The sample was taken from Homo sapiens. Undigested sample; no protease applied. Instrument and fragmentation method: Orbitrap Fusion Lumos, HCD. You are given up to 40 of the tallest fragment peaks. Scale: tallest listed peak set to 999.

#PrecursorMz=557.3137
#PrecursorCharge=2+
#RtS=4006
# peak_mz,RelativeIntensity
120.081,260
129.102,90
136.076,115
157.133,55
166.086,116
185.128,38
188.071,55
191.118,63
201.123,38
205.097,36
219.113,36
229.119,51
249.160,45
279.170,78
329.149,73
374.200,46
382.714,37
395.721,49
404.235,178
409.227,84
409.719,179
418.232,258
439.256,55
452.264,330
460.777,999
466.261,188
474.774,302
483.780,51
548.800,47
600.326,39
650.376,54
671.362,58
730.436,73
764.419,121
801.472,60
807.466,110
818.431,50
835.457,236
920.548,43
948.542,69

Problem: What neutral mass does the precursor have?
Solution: The m/z less the proton mass (1.00728), all multiplied by 2, is 1112.613 Da.

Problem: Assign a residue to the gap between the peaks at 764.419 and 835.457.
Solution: Difference 71.038, in line with alanine (A) (residue mass 71.037).

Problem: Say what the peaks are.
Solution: immonium F at 120.081, internal-AL-CO at 157.133, y1 at 166.086, internal-AL at 185.128, a2 at 191.118, b2 at 219.113, y2 at 279.170, b6-NH3²⁺ at 374.200, b6²⁺ at 382.714, b7-H2O²⁺ at 409.227, b7-NH3²⁺ at 409.719, b7²⁺ at 418.232, b8-NH3²⁺ at 466.261, b8²⁺ at 474.774, y8²⁺ at 483.780, p-NH3²⁺ at 548.800, b5 at 650.376, b6 at 764.419, a7 at 807.466, b7-NH3 at 818.431, b7 at 835.457, a8 at 920.548, b8 at 948.542

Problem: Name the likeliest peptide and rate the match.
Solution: FARKFNALF
Confidence: confident

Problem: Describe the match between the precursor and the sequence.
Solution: Against the calculated m/z of 557.3138, the error is -0.2 ppm.

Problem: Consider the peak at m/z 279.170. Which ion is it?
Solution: Peak at m/z 279.170, assigned y2: the last 2 residues (LF), charge 1+.

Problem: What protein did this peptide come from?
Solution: Clathrin heavy chain 1 (CLTC, Q00610), residues 364 to 372.

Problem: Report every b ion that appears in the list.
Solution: b2, b5, b6, b7 and b8.